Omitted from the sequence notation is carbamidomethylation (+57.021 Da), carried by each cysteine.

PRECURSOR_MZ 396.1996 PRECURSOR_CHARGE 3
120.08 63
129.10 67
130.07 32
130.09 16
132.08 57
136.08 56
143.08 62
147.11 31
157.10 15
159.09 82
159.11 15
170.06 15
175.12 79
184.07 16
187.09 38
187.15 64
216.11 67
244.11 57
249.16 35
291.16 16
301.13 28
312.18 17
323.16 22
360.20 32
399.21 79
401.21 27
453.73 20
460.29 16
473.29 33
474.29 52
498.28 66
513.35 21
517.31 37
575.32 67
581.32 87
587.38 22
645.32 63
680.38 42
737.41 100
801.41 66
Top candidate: AAGWGVM(ox)VSHR
Confidence in the match: 0.99
Modified residues: oxidation on M7
Monoisotopic mass: 1185.5713 Da
Cleavages seen: 7 of 10
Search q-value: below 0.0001
Neutral mass: 1185.577 Da
Labelled peaks: b2 at 143.08, immonium W at 159.09, y1 at 175.12, y5-CH4SO^2 at 291.16, int(GWG) at 301.13, y2 at 312.18, y5^2 at 323.16, y3 at 399.21, y7^2 at 401.21, y4 at 498.28, y5-CH4SO at 581.32, y5 at 645.32, y7-CH4SO at 737.41, y7 at 801.41

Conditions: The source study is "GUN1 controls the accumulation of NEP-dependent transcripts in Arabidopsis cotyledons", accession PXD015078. The sample derives from Arabidopsis thaliana. Sample details: strain: Col-0; genotype: wild type; material: seedlings (cotyledons); treatment: lincomycin; time: 6 days after sowing; extract: soluble protein fraction. Digestion: trypsin. The data come from Q Exactive.